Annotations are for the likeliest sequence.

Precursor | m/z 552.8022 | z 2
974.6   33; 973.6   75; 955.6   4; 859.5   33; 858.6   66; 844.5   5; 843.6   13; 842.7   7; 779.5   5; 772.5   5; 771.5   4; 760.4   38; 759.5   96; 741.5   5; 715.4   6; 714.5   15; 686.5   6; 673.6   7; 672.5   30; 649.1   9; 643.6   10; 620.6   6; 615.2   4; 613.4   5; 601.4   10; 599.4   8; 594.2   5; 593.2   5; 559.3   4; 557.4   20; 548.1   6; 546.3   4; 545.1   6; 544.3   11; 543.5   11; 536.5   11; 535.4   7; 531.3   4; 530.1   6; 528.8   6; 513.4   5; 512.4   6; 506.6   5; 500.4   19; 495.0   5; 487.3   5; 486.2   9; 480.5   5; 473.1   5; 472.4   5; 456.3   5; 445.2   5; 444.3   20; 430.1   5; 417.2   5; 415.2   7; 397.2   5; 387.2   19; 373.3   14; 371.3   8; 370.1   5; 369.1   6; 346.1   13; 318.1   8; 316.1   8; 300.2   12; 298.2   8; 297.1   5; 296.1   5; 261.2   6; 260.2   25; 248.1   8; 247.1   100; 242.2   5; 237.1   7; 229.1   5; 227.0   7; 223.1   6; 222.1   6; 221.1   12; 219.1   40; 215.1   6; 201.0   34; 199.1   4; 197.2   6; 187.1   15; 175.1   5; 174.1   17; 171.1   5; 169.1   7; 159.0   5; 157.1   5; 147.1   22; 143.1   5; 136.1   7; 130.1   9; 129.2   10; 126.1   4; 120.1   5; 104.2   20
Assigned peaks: 147.1 y_1, 260.2 y_2, 373.3 y_3, 444.3 y_4, 557.4 y_5, 672.5 y_6, 759.5 y_7, 858.6 y_8, 973.6 y_9, 247.1 b_2, 346.1 b_3, 129.2 y_1-18, 242.2 y_2-18, 741.5 y_7-18, 371.3 y_7-18^2+, 955.6 y_9-18, 229.1 b_2-18, 415.2 b_4-18, 219.1 a_2, 318.1 a_3, 445.2 y_4 M+1, 673.6 y_6 M+1, 760.4 y_7 M+1, 859.5 y_8 M+1, 974.6 y_9 M+1
Likeliest peptide: MDVSDIAILK 99%
Modified residues: none
Calculated mass: 1103.5896 Da
Mass error: +0.2 ppm
Matched intensity: 55%
Organism: Ruminiclostridium cellulolyticum
Observed mass: 1103.590 Da
Residues the ladder does not order: none

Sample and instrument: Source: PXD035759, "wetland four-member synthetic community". Digest: trypsin. The measurements used LTQ Orbitrap Elite as the mass spectrometer and HCD for fragmentation. The fragment scans are low resolution (about ±0.5 m/z).